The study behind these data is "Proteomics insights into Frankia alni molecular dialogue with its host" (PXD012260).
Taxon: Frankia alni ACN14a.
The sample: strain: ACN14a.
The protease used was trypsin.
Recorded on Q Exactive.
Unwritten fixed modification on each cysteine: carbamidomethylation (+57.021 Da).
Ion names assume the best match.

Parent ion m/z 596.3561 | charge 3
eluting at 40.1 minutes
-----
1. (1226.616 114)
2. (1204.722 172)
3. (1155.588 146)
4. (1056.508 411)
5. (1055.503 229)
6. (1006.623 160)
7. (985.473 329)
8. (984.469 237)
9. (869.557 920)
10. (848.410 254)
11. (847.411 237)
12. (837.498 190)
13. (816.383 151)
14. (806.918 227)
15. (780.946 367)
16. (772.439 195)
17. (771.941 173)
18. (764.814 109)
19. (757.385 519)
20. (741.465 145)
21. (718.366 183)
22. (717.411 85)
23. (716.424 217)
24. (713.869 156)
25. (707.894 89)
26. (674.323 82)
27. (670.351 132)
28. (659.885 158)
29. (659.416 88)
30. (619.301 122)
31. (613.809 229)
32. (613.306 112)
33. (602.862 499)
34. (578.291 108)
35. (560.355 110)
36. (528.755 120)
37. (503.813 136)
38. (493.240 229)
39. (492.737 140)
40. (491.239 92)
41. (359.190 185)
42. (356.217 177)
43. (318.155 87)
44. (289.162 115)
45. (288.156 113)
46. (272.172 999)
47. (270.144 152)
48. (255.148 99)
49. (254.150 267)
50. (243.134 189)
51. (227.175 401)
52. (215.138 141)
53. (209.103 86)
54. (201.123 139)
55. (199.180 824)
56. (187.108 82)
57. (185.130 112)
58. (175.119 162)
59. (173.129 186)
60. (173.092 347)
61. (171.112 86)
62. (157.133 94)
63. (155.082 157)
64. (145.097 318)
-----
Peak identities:
ion	m/z
y5	560.355
y6 +V	659.416
y8 +PL	869.557
y9 +H	1006.623
y9++	503.813
y11 +PT	1204.722
y11++	602.862
y12++ +N	659.885
y13++ +L	716.424
y14++ +E	780.946
y15++ +L	837.498
b2 +IL	227.175
b3 +E	356.217
y14-H2O++	771.941
y14-NH3++	772.439
a2	199.180
Ranked matches:
- ILELNPTHPLVSGLRK, 99%
Calculated mass: 1786.0465 Da; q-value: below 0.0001; Protein: Chaperone protein HtpG (htpG, Q0RIP0); Order not fixed by the main ion series: P6-T7, P9-L10, S12-K16
Further peaks fit a co-eluting peptide: ATVSSIAVAHEVQAMGGR, 3+, precursor 595.31. Ions: b2 173.092, y1 175.119, y3 289.162, b4 359.190, y5 491.239, y6 619.301, y7 718.366, y8 847.411, y9 984.469, y10 1055.503